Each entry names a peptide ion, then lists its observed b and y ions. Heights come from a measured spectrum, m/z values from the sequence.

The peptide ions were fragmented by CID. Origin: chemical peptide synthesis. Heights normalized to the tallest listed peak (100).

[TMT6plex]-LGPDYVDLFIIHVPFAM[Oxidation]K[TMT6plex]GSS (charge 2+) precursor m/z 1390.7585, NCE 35
612.3555	45	b4+
775.4188	9	b5+
874.4872	9	b6+
989.5141	73	b7+
1069.5549	100	y8+
1102.5981	18	b8+
1168.6234	18	y9+
1219.6350	18	y20++
1249.6666	27	b9+
1305.6823	45	y10+
1338.2372	64	b20++
1362.7506	36	b10+
1418.7664	18	y11+
1475.8347	55	b11+
1531.8503	9	y12+
1612.8937	36	b12+
1678.9188	9	y13+
1711.9620	73	b13+
1792.0029	36	y14+

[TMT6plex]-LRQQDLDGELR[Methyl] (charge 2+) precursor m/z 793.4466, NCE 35
302.2187	40	y2+
343.2543	1	b1+
431.2613	1	y3+
435.7534	4	b5++
488.2827	67	y4+
492.2954	1	b6++
499.3554	4	b2+
549.8089	15	b7++
578.3196	1	b8++
603.3097	3	y5+
622.3231	3	y10++
627.4139	3	b3+
642.8409	13	b9++
699.3829	15	b10++
716.3937	61	y6+
755.4725	11	b4+
831.4207	7	y7+
870.4995	78	b5+
959.4792	2	y8+
983.5836	4	b6+
1087.5378	3	y9+
1098.6105	100	b7+
1155.6320	2	b8+
1284.6746	41	b9+
1397.7587	12	b10+

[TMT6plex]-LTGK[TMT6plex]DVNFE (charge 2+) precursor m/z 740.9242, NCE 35
343.2543	7	b1+
429.7943	5	b4++
444.3019	4	b2+
487.3078	100	b5++
536.8420	14	b6++
593.8635	46	b7++
667.3976	32	b8++
858.5813	1	b4+
973.6083	3	b5+
980.5250	1	y6+
1037.5465	6	y7+
1072.6766	2	b6+
1138.5941	12	y8+

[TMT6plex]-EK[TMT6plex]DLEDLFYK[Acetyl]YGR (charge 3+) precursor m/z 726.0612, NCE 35
358.7390	4	b2++
359.2128	3	b1+
395.2037	4	y3+
416.2525	87	b3++
472.7945	7	b4++
537.3158	18	b5++
565.3093	8	y4+
594.8293	100	b6++
651.3713	34	b7++
673.3430	3	y10++
716.4707	2	b2+
806.4371	11	b9++
831.4976	3	b3+
875.4410	18	y6+
891.4899	17	b10++
909.4854	5	y12++
973.0216	3	b11++
988.5251	45	y7+
1001.5323	13	b12++
1103.5520	11	y8+
1188.6512	1	b6+
1232.5946	5	y9+
1301.7354	1	b7+
1345.6787	19	y10+
1460.7056	1	y11+

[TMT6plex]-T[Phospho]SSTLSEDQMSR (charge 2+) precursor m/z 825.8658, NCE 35
383.1634	3	y6++
393.1915	5	y3+
411.1842	22	b1+
426.6794	5	y7++
483.2215	3	y8++
498.2162	7	b2+
521.2501	100	y4+
577.2614	4	y10++
585.2483	4	b3+
620.7773	2	y11++
636.2770	28	y5+
686.2960	8	b4+
765.3196	21	y6+
799.3800	16	b5+
852.3516	32	y7+
886.4120	6	b6+
965.4357	16	y8+
1015.4547	9	b7+
1066.4834	19	y9+
1130.4816	45	b8+
1153.5154	19	y10+
1240.5474	65	y11+
1258.5402	4	b9+
1389.5807	3	b10+
1476.6127	11	b11+

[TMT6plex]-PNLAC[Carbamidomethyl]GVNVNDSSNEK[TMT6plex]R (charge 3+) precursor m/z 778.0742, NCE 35
266.6920	14	y2++
331.2133	4	y3++
388.2348	2	y4++
431.7508	1	y5++
441.2659	7	b2+
475.2668	100	y6++
532.3768	8	y2+
554.3500	12	b3+
589.8018	8	y8++
625.3871	16	b4+
639.3360	6	y9++
661.4194	6	y3+
696.3575	14	y10++
745.8917	79	y11++
785.4177	9	b5+
842.4392	10	b6+
854.4177	12	y13++
862.4944	2	y5+
889.9363	10	y14++
941.5076	10	b7+
946.4783	8	y15++
949.5264	8	y6+
1003.4998	5	y16++
1055.5505	11	b8+
1064.5533	4	y7+
1079.5518	27	b16++
1154.6189	6	b9+
1178.5963	6	y8+
1268.6619	2	b10+
1277.6647	1	y9+
1383.6888	29	b11+
1391.7076	2	y10+
1707.8281	1	y13+
1800.8384	4	b15+

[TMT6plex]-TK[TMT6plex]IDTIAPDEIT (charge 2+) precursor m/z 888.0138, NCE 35
565.8629	15	b6++
574.2719	10	y5+
601.3815	38	b7++
645.3090	8	y6+
649.9078	3	b8++
688.4758	2	b2+
707.4213	46	b9++
722.9084	2	y11++
758.3931	7	y7+
771.9426	100	b10++
801.5599	3	b3+
828.4846	90	b11++
859.4407	4	y8+
916.5868	19	b4+
1017.6345	3	b5+
1130.7185	16	b6+
1201.7556	34	b7+

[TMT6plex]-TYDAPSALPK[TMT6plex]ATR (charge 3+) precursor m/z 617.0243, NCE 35
175.1190	1	y1+
276.1666	1	y2+
331.2179	6	b1+
347.2037	2	y3+
401.2608	17	y5++
457.8029	8	y6++
493.3214	3	y7++
494.2812	6	b2+
536.8375	2	y8++
585.3638	26	y9++
609.3082	63	b3+
620.8824	100	y10++
678.3959	8	y11++
680.3453	23	b4+
704.4617	1	y4+
751.9346	7	b10++
759.9275	10	y12++
787.4531	7	b11++
801.5144	37	y5+
837.9770	18	b12++
864.4301	3	b6+
914.5984	4	y6+
935.4672	13	b7+
985.6356	2	y7+
1048.5513	6	b8+
1072.6676	3	y8+
1169.7203	6	y9+

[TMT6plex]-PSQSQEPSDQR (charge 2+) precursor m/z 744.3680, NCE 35
303.1775	60	y2+
414.2550	4	b2+
473.7149	6	y8++
505.2365	4	y4+
542.3136	8	b3+
602.2892	45	y5+
629.3456	11	b4+
731.3318	8	y6+
757.4042	6	b5+
859.3904	4	y7+
886.4468	62	b6+
946.4225	6	y8+
1070.5316	2	b8+
1074.4811	2	y9+
1185.5585	100	b9+
1313.6171	8	b10+

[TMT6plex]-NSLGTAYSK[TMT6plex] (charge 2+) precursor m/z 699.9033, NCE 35
344.2131	34	b1+
349.2077	3	y4++
376.2757	40	y1+
399.7316	4	y5++
431.2452	45	b2+
463.3078	54	y2+
484.7843	4	y7++
528.3004	4	y8++
544.3292	51	b3+
601.3507	47	b4+
626.3711	54	y3+
702.3984	10	b5+
773.4355	38	b6+
798.4559	30	y5+
855.4774	100	y6+
936.4988	30	b7+
968.5614	37	y7+
1023.5308	20	b8+
1055.5934	42	y8+